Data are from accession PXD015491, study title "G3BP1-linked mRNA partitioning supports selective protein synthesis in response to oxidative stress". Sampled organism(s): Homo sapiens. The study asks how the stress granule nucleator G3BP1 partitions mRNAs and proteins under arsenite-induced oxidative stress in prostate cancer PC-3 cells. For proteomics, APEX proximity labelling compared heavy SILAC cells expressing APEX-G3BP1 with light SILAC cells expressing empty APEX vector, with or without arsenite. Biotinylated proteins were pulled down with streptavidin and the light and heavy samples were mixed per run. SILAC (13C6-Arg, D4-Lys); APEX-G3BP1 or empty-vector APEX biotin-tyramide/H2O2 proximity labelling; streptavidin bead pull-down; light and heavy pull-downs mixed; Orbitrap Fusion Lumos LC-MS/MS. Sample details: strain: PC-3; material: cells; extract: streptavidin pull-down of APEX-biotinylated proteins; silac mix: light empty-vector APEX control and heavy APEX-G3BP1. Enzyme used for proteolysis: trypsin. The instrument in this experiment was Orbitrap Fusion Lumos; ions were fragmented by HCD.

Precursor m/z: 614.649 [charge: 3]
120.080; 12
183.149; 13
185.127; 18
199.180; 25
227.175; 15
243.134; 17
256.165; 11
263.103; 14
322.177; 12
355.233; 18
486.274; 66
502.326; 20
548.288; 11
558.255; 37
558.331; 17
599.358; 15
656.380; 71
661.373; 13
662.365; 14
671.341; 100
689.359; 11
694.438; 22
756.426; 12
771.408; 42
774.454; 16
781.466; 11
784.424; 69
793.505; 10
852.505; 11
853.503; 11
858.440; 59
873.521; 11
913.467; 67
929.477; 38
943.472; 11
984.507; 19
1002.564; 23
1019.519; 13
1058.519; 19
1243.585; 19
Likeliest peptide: R[Label:13C(6)15N(4)]FDEILEASDGIMVAR[Label:13C(6)15N(4)]
Confidence in the match: 0.99
Mods: a heavy SILAC label on R1 and a heavy SILAC label on R16; Formula: C66[13C]12H128N14[15N]8O26S; Explained intensity: 75%; Backbone bonds with an ion: 12 of 15; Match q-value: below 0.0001; Taxon: Homo sapiens; Stretches of unproven order: R1-E4
Marked peaks:
ion	m/z
b5	671.341
y6	656.380
b6	784.424
b7	913.467
y4	486.274
y8	858.440
y7	771.408
y9	929.477
b4	558.255
int(IL-CO)	199.180
y10	1058.519
b8	984.507
b11	1243.585
y1	185.127
y3	355.233
int(EI)	243.134
y5	599.358
int(IL)	227.175
int(FD)	263.103
a6	756.426
immonium F	120.080
y2	256.165